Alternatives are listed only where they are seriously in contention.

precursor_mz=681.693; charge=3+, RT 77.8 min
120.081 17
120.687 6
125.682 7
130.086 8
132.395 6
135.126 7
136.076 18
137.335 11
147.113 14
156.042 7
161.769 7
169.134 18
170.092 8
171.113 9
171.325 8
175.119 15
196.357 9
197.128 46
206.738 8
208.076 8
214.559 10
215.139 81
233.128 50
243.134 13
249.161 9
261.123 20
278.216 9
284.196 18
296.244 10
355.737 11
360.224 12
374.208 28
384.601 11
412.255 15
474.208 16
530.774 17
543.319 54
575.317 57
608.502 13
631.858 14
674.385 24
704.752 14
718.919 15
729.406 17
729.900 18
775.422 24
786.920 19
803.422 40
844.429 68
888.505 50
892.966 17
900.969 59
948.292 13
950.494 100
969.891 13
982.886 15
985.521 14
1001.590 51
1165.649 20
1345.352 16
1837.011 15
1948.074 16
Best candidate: EIIDDSGLDIRLEVDGGVK
Chance of being right: 90%
Modifications: none
Calculated monoisotopic mass: 2042.0532 Da
Intensity explained: 26%
Bonds covered: 7 of 18
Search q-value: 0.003
Source protein: Ribulose-phosphate 3-epimerase (rpe, A0A2K8UCW4)
Position in protein: 163-181
Taxon: Candidatus Thiodictyon
Neutral mass: 2042.057 Da
Peak labels:
120.081 17 ?
120.687 6 ?
125.682 7 ?
130.086 8 y1-NH3
132.395 6 ?
135.126 7 ?
136.076 18 ?
137.335 11 ?
147.113 14 y1
156.042 7 ?
161.769 7 ?
169.134 18 ?
170.092 8 ?
171.113 9 ?
171.325 8 ?
175.119 15 ?
196.357 9 ?
197.128 46 ?
206.738 8 ?
208.076 8 ?
214.559 10 ?
215.139 81 a2
233.128 50 ?
243.134 13 b2
249.161 9 ?
261.123 20 ?
278.216 9 ?
284.196 18 ?
296.244 10 ?
355.737 11 ?
360.224 12 y4
374.208 28 ?
384.601 11 ?
412.255 15 ?
474.208 16 ?
530.774 17 ?
543.319 54 y10^2+
575.317 57 ?
608.502 13 ?
631.858 14 ?
674.385 24 ?
704.752 14 ?
718.919 15 ?
729.406 17 y14^2+
729.900 18 ?
775.422 24 ?
786.920 19 y15^2+
803.422 40 ?
844.429 68 y16^2+
888.505 50 ?
892.966 17 ?
900.969 59 y17^2+
948.292 13 ?
950.494 100 ?
969.891 13 ?
982.886 15 ?
985.521 14 ?
1001.590 51 ?
1165.649 20 ?
1345.352 16 ?
1837.011 15 ?
1948.074 16 ?
Further peaks fit a co-eluting peptide: LGLQFEVSALER [z=2] - b2 (171.113) | y1 (175.119) | b3 (284.196) | b4 (412.255) | y5 (575.317) | y6 (674.385) | y7 (803.422) | y8 (950.494)

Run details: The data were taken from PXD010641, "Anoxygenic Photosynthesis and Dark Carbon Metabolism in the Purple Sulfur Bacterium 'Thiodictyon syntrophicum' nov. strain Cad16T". Organism of origin: Candidatus Thiodictyon syntrophicum str. Cad16. Sample details: strain: Cad16T; genome: GCA_002813775.1; material: cells from in situ dialysis bag culture; medium: autotrophic Pfennig's medium II; setting: Lake Cadagno chemocline, in situ. Digestion was done with trypsin. Which instrument and fragmentation? Q Exactive and HCD.